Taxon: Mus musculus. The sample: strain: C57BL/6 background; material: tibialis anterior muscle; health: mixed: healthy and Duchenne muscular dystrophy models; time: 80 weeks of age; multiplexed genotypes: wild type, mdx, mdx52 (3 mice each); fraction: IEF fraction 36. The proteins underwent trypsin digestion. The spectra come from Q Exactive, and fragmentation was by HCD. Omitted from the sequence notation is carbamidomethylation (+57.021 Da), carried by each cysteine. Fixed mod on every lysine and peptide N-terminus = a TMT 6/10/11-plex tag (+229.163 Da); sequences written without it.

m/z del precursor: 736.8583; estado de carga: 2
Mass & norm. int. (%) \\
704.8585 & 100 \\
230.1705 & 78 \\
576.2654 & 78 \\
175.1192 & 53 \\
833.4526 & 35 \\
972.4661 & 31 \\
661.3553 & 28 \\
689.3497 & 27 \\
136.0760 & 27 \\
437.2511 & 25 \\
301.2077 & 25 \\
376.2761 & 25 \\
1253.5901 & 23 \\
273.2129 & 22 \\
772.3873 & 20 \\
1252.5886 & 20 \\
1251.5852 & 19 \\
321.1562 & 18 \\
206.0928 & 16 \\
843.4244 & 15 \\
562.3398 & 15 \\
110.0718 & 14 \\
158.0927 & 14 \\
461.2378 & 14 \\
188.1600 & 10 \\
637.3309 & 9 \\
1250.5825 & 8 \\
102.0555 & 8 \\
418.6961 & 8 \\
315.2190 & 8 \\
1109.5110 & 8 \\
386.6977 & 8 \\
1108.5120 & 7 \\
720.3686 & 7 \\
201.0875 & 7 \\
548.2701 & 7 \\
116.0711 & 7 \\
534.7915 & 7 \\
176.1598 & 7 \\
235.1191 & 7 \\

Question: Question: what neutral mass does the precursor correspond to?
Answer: It comes to 1471.702 Da, via (m/z − 1.00728) × 2.

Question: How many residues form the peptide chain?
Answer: The peptide has 10 residues.

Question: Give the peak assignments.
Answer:
  175.1192 y1 +R
  437.2511 y3 +VY
  637.3309 y5 +AE
  301.2077 b1 +A
  461.2378 b2 +C
  576.2654 b3 +D
  689.3497 b4 +I
  158.0927 y1-NH3
  321.1562 y2-NH3
  720.3686 y6-CH4SO
  833.4526 y7-CH4SO
  1108.5120 y9-CH4SO
  772.3873 b5-CH4SO
  843.4244 b6-CH4SO
  972.4661 b7-CH4SO
  273.2129 a1
  548.2701 a3
  661.3553 a4
  704.8585 parent-CH4SO 2+
  102.0555 immonium E
  136.0760 immonium Y
  230.1705 tag ion
  1109.5110 y9-CH4SO M+1

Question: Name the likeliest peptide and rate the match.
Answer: ACDIM[Oxidation]AEVYR, 99%